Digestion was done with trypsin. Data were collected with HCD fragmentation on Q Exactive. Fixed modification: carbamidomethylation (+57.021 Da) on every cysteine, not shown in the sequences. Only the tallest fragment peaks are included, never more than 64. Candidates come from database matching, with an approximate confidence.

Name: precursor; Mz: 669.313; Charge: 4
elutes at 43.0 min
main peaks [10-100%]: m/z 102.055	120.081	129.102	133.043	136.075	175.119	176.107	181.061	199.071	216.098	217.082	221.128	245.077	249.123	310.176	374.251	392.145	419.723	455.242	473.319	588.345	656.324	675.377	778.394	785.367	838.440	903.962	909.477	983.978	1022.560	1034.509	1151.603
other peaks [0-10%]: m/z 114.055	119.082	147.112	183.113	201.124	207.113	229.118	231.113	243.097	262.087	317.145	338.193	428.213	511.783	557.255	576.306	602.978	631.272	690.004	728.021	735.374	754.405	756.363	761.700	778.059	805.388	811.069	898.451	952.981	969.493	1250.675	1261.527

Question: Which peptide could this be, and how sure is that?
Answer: DEFTNTCPSDKEVEIAYSDVAKR
Conf.: secure

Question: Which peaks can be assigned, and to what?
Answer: 217.082 [a2], 245.077 [b2], 120.081 [Imm-F], 838.440 [y7], 909.477 [y8], 675.377 [y6], 903.962 [y16^2], 136.075 [Imm-Y], 1022.560 [y9], 102.055 [Imm-E], 473.319 [y4], 1151.603 [y10], 588.345 [y5], 175.119 [y1], 419.723 [y7^2], 216.098 [internal-TN], 221.128 [internal-FT-28], 983.978 [y17^2], 455.242 [y8^2], 249.123 [internal-FT], 374.251 [y3], 656.324 [y17^3], 133.043 [Imm-C(cam)], 1034.509 [y18^2], 392.145 [b3], 229.118 [internal-EV], 428.213 [internal-PSDK], 262.087 [internal-TC], 338.193 [y6^2], 1250.675 [y11], 728.021 [y19^3], 201.124 [internal-EV-28], 511.783 [y9^2], 690.004 [y18^3], 761.700 [y20^3], 602.978 [y16^3], 317.145 [internal-TNT], 557.255 [internal-PSDKE], 231.113 [internal-FT-18], 576.306 [y10^2], 754.405 [y13^2]

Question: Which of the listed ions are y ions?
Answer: y1, y3, y4, y5, y6, y7, y8, y9, y10, y11, y13, y16, y17, y18, y19 and y20.

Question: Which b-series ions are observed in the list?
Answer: b2 and b3.

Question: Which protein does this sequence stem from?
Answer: Chloride intracellular channel protein 4 (CLIC4, Q9Y696), residues 228 to 250.